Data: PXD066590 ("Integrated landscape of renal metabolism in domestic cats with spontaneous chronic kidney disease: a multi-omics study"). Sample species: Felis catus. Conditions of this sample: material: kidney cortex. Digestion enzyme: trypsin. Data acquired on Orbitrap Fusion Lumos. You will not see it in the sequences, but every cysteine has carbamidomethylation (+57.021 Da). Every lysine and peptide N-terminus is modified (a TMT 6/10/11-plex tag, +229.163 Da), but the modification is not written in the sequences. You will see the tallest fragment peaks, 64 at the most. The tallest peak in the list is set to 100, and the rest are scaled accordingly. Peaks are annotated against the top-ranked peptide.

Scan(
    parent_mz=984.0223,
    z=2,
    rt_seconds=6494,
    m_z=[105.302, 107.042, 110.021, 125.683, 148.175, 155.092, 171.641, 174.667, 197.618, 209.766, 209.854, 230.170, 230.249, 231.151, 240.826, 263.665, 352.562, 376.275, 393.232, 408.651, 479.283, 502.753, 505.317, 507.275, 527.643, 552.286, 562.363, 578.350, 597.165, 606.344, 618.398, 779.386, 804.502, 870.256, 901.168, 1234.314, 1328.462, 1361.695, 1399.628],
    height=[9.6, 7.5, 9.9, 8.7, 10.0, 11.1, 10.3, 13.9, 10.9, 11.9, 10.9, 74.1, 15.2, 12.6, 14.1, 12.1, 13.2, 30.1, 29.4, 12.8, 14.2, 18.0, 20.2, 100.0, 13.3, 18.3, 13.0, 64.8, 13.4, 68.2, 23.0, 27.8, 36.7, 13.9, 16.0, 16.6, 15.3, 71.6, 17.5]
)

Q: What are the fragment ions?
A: y1 +K 376.275; y2 +E 505.317; y3 +L 618.398; y5 +SV 804.502; y10 1361.695; b1 +Y 393.232; b2 +N 507.275; b3 +V 606.344; a2 479.283; a3 578.350; whole tag 230.170

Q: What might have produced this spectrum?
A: YNVPTDEDSVLEK (very high, 99%)